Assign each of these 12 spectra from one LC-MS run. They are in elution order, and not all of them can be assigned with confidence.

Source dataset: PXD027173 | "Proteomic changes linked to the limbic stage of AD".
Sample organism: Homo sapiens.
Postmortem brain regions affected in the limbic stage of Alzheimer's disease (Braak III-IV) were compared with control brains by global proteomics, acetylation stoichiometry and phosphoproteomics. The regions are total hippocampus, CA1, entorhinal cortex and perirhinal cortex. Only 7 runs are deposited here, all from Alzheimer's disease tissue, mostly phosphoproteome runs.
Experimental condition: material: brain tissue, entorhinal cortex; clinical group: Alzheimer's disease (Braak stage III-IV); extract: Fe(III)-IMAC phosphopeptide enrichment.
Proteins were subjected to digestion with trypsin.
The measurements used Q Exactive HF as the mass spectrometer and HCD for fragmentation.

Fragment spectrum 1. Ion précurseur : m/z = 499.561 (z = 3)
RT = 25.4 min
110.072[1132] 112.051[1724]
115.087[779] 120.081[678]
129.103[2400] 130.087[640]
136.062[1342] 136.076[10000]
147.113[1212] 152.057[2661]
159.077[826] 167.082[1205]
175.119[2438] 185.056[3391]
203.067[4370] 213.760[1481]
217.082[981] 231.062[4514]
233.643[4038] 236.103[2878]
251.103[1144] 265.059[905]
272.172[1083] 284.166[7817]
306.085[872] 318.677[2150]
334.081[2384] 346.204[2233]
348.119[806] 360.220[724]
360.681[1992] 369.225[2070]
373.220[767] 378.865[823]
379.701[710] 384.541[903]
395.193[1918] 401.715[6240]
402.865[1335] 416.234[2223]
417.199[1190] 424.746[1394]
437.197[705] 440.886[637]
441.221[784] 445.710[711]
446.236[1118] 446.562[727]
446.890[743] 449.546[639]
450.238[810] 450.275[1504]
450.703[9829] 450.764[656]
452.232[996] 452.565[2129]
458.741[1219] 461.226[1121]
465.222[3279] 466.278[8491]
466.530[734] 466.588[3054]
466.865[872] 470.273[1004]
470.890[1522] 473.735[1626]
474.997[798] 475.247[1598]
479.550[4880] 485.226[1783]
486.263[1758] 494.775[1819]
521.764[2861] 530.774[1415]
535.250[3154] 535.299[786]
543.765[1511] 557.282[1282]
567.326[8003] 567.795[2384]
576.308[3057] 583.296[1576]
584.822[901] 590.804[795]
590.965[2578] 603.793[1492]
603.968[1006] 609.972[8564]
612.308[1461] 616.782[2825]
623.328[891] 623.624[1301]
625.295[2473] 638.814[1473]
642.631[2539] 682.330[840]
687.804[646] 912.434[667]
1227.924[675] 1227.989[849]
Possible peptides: unknown

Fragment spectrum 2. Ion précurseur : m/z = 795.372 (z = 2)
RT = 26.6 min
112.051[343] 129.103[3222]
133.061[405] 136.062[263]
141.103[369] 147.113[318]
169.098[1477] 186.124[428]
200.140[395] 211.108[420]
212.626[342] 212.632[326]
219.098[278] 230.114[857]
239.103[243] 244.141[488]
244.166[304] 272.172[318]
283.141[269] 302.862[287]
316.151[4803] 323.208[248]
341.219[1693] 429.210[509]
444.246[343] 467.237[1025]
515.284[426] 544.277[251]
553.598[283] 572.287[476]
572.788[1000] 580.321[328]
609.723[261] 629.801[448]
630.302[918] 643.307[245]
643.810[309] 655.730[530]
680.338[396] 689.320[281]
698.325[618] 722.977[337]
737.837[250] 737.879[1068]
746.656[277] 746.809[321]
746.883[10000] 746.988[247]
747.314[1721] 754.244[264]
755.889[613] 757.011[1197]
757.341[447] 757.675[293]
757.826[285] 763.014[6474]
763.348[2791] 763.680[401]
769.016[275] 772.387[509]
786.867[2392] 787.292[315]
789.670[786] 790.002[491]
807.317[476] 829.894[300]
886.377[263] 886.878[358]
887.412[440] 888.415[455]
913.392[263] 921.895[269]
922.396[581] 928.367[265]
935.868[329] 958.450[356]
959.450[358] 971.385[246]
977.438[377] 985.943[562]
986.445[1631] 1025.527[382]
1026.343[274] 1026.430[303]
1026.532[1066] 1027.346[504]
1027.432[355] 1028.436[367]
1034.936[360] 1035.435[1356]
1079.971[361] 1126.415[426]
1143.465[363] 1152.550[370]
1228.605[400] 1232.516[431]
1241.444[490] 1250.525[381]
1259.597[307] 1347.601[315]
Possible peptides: no peptide assigned

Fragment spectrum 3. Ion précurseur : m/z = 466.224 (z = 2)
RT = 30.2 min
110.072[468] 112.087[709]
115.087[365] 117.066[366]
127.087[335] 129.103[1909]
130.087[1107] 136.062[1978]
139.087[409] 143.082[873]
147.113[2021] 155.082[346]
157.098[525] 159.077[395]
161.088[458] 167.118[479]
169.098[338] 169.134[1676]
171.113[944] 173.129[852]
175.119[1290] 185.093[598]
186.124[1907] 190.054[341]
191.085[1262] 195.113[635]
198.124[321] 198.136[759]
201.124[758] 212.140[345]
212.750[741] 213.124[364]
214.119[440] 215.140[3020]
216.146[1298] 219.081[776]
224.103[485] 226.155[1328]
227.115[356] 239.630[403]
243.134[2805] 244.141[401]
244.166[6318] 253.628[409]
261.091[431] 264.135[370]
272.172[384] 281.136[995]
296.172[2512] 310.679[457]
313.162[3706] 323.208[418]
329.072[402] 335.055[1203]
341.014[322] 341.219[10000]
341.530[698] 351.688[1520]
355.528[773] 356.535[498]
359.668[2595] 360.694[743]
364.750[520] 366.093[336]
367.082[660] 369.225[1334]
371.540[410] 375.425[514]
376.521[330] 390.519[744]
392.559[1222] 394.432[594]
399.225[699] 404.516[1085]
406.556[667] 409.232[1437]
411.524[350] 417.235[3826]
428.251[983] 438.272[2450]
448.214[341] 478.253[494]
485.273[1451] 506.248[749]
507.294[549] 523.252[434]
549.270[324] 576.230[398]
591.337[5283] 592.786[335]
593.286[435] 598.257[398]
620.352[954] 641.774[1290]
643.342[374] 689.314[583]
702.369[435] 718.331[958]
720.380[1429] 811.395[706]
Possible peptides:
* LEIS[+79.9663]PHR, probability 0.90
Molecular formula: C37H63N12O14P | Monoisotopic mass: 930.4324 Da | Share of listed intensity explained: 24% | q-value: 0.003 | Residues the ladder does not order: L1-E2, P5-H6
What each peak is:
| m/z | ion |
|---|---|
| 110.072 | imm H |
| 112.087 | imm R-NH3 |
| 175.119 | y1 |
| 215.140 | a2 |
| 239.630 | y4-H3PO4^2+ |
| 243.134 | b2 |
| 296.172 | y5-H3PO4^2+ |
| 360.694 | y6-H3PO4^2+ |
| 409.232 | y3 |
| 417.235 | prec-H3PO4^2+ |
| 478.253 | y4-H3PO4 |
| 576.230 | y4 |
| 591.337 | y5-H3PO4 |
| 689.314 | y5 |
| 720.380 | y6-H3PO4 |

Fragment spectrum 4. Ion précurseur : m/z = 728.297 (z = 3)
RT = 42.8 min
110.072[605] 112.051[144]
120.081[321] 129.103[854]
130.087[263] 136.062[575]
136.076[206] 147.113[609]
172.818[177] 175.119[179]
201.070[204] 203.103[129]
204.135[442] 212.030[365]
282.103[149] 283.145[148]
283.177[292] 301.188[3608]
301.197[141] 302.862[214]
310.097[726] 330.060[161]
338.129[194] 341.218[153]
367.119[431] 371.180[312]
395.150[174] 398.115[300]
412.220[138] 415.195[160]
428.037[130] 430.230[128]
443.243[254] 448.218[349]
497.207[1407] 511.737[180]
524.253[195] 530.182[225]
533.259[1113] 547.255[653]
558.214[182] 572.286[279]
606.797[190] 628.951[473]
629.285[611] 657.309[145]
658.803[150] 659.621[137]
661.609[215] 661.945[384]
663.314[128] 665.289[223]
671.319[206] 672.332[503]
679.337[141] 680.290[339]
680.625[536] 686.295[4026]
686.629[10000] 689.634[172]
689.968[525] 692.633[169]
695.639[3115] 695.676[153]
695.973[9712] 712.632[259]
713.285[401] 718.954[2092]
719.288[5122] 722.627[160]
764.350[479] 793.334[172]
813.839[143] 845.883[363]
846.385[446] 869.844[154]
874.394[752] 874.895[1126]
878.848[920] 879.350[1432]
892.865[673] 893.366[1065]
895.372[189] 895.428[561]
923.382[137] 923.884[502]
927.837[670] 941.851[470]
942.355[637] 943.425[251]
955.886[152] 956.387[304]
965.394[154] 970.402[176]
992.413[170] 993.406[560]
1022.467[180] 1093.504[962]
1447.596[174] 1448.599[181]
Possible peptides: no reliable match

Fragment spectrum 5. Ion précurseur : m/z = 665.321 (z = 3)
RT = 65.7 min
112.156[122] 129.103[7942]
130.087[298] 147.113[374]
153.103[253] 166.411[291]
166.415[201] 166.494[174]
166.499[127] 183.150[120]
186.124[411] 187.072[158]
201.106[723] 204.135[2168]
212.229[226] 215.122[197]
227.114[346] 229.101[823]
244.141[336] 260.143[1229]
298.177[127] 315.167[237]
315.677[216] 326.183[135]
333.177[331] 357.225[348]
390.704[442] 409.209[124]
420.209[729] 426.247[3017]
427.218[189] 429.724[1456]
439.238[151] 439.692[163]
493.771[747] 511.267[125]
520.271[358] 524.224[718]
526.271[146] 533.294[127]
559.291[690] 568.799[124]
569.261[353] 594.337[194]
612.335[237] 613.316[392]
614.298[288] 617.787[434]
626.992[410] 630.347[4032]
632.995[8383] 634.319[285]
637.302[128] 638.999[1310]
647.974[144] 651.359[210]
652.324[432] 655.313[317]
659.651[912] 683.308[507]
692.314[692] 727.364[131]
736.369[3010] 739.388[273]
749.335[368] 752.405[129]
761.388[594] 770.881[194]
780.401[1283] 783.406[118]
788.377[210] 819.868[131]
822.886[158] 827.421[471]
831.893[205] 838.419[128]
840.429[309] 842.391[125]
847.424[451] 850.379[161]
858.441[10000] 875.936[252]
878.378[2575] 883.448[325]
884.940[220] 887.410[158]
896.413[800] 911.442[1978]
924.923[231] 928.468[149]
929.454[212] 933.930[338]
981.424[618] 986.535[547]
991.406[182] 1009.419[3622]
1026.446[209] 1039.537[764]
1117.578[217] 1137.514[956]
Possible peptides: unidentified

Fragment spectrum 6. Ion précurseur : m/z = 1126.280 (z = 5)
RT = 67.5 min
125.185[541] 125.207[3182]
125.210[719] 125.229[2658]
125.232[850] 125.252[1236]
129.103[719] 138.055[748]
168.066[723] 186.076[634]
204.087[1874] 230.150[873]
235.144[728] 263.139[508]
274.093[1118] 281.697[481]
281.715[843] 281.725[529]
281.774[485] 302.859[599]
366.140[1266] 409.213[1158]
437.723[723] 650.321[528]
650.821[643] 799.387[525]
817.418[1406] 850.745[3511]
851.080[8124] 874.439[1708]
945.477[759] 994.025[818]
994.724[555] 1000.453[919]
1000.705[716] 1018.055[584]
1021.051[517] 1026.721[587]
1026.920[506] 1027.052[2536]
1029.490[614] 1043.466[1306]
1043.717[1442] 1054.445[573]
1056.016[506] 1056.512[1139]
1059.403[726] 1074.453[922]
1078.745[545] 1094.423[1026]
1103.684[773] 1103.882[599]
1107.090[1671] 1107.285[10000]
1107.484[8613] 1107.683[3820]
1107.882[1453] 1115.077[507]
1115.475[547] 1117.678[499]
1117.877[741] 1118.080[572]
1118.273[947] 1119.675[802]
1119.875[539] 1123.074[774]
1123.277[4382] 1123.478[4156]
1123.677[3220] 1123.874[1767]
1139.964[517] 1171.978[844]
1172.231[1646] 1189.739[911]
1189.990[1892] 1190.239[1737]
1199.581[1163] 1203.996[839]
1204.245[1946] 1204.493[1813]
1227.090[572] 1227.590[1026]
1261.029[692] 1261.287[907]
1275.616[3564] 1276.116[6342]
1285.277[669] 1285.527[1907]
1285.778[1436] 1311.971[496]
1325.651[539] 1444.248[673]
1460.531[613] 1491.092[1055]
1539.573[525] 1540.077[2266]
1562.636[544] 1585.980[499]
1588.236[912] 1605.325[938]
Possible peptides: no confident match

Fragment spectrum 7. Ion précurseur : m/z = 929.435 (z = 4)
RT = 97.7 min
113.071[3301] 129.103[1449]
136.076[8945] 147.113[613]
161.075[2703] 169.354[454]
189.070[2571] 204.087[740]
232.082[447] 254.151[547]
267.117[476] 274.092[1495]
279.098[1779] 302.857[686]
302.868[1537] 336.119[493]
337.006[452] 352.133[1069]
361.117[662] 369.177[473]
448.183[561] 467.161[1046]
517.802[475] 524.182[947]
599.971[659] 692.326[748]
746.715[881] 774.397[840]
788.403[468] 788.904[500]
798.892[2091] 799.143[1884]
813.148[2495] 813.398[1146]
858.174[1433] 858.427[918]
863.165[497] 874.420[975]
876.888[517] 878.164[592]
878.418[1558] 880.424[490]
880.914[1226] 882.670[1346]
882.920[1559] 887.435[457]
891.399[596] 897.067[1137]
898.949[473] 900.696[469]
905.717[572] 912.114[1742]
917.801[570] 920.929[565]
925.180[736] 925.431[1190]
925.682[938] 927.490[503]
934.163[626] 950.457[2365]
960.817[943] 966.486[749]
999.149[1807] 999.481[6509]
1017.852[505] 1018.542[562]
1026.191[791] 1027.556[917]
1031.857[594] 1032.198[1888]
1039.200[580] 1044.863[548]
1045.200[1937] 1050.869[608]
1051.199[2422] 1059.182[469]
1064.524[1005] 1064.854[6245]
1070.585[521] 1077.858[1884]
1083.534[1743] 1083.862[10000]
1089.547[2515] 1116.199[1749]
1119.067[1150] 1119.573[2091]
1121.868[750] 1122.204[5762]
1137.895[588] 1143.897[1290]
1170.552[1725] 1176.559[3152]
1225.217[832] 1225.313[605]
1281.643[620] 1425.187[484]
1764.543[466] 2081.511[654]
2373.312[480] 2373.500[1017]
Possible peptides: unknown

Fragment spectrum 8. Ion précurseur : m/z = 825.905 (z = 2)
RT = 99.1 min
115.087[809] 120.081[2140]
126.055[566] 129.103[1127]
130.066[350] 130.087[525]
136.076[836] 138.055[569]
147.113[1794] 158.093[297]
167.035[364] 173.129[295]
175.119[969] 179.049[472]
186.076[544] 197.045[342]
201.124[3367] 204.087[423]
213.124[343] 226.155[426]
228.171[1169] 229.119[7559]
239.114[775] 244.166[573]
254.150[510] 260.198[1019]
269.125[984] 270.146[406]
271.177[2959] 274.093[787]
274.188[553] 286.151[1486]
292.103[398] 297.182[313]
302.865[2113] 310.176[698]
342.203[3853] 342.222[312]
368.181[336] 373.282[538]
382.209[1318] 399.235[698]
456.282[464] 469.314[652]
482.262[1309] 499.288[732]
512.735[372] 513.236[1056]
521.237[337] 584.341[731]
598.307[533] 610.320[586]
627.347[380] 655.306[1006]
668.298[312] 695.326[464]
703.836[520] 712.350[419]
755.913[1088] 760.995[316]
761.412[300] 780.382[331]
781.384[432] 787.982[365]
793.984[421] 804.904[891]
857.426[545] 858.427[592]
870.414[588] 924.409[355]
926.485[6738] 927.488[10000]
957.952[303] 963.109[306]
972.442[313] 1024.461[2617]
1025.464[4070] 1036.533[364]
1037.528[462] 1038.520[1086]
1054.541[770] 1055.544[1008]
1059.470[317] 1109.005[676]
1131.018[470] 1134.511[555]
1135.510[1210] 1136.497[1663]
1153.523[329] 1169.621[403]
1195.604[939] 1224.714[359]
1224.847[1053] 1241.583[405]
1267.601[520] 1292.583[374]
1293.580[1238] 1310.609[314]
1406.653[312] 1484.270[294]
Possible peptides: no peptide assigned

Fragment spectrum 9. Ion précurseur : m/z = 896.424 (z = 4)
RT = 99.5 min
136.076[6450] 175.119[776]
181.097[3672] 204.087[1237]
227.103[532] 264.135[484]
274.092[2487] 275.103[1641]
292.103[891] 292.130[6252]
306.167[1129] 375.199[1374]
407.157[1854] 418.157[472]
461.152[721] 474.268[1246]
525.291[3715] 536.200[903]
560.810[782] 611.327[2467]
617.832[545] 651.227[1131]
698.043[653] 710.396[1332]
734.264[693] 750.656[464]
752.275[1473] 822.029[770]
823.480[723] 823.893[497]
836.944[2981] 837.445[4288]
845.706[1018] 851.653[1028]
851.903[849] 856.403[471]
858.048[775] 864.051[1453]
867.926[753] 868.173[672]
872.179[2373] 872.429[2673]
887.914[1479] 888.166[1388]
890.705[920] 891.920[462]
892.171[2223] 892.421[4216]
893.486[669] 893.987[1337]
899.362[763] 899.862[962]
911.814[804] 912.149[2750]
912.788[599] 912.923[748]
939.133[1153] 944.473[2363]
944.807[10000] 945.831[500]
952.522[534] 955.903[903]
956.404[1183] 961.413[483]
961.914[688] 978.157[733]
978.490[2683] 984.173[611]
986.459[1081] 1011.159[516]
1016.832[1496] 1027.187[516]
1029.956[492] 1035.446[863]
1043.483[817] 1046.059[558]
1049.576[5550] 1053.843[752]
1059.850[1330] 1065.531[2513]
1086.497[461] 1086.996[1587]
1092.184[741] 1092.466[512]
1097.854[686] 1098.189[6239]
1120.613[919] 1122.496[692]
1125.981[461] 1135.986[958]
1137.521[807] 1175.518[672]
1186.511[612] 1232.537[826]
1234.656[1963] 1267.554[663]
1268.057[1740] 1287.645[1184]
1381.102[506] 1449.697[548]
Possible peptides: unknown

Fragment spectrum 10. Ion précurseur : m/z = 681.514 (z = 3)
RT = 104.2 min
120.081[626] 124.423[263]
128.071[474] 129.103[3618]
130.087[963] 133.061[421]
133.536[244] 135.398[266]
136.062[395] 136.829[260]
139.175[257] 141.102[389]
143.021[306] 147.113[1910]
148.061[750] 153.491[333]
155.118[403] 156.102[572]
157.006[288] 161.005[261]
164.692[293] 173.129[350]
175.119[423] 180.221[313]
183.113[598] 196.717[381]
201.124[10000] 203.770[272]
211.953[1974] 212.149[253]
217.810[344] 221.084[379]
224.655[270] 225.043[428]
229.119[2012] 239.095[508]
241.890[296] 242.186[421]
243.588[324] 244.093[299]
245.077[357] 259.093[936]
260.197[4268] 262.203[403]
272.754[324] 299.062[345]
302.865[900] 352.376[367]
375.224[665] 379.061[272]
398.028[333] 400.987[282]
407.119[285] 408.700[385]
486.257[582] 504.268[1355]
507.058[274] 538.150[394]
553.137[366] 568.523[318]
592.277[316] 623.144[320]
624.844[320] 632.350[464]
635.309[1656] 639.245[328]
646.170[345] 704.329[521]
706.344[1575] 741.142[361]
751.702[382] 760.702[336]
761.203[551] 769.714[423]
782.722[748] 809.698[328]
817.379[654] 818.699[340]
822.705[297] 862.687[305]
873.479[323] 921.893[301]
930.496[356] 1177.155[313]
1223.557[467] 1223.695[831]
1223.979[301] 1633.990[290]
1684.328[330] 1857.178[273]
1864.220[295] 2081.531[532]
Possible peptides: no confident match

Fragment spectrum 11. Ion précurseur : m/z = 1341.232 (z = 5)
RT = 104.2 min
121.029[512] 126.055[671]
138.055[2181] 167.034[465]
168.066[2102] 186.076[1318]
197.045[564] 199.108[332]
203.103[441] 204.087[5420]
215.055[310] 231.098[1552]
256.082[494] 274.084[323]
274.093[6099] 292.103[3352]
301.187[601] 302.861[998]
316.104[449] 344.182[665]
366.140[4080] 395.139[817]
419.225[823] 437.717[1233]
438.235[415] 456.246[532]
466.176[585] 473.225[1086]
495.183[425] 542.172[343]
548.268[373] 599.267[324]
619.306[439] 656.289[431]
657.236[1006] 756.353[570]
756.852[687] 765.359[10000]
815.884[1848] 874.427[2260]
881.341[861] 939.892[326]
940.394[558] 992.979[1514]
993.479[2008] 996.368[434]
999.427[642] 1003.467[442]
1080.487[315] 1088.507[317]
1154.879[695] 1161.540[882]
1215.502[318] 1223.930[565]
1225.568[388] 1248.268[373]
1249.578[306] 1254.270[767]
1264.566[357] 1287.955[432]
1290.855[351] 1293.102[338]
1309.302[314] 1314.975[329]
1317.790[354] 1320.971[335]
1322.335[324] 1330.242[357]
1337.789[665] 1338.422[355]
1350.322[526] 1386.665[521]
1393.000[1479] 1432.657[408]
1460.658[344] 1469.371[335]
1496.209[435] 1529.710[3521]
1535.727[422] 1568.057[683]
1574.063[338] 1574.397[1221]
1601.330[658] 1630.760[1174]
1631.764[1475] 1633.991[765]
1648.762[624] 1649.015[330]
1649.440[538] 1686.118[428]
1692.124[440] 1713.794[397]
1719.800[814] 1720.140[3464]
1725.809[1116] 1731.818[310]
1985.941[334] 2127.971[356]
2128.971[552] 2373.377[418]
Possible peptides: unassigned

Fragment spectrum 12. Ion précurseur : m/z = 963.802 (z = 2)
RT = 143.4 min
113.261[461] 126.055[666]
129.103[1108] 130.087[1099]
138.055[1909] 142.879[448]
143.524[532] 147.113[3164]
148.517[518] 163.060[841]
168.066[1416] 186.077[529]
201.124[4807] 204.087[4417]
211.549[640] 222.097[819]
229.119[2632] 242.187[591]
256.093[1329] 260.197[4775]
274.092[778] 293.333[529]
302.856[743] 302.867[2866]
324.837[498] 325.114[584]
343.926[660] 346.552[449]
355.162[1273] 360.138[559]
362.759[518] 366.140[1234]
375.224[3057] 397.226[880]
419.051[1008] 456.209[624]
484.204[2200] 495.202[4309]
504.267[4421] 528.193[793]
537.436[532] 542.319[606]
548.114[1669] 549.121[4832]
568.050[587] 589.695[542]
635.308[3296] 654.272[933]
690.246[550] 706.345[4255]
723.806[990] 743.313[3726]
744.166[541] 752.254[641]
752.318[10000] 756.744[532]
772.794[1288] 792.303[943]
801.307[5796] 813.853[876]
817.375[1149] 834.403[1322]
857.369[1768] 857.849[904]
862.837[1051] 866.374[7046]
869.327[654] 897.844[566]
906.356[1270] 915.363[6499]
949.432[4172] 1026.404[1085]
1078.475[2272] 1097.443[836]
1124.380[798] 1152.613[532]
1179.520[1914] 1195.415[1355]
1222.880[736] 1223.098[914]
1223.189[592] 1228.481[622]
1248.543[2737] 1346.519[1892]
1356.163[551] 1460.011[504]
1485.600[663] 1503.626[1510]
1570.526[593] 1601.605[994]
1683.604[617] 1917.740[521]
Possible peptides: unknown